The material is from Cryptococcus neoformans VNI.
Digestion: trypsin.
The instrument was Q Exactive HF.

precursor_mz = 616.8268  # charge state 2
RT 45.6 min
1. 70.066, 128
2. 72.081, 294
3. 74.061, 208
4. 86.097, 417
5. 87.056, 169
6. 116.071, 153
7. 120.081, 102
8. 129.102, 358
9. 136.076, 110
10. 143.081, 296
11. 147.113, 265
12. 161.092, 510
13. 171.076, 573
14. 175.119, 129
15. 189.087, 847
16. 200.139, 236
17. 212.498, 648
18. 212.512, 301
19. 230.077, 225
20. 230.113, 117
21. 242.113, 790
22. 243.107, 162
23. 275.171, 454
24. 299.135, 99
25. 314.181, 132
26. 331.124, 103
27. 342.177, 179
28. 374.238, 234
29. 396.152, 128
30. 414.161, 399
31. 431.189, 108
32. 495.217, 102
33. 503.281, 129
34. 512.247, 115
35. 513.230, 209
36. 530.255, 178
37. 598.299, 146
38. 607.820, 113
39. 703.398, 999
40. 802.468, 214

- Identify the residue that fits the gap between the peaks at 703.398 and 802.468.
  Spacing 99.070 -> valine (V), residue mass 99.068.

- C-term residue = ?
  Lysine, K.

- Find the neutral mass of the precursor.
  Computed: 1231.639 Da. Method: (m/z − 1.00728) × 2.

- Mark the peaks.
  147.11 y1 +K, 275.17 y3 +GA, 374.24 y4 +V, 503.28 y5 +E, 703.40 y7 +SL, 802.47 y8 +V, 189.09 b2 +ST, 431.19 b5 +AGN, 530.26 b6 +V, 129.10 y1-H2O, 200.14 y2-H2O, 171.08 b2-H2O, 242.11 b3-H2O, 299.14 b4-H2O, 414.16 b5-NH3, 512.25 b6-H2O, 513.23 b6-NH3, 161.09 a2, 607.82 prec-H2O++, 230.11 internal TAG, 243.11 internal AGN, 342.18 internal AGNV, 72.08 Imm-V, 74.06 Imm-T, 86.10 Imm-L/I, 87.06 Imm-N

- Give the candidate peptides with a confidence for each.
  STAGNVSLEVGAK
Confidence: 99%
Alternatives: none close

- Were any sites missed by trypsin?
  Zero missed sites.

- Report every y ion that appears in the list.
  y1, y3, y4, y5, y7 and y8.

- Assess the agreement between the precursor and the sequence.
  The theoretical m/z is 616.8277, which gives an error of -1.4 ppm.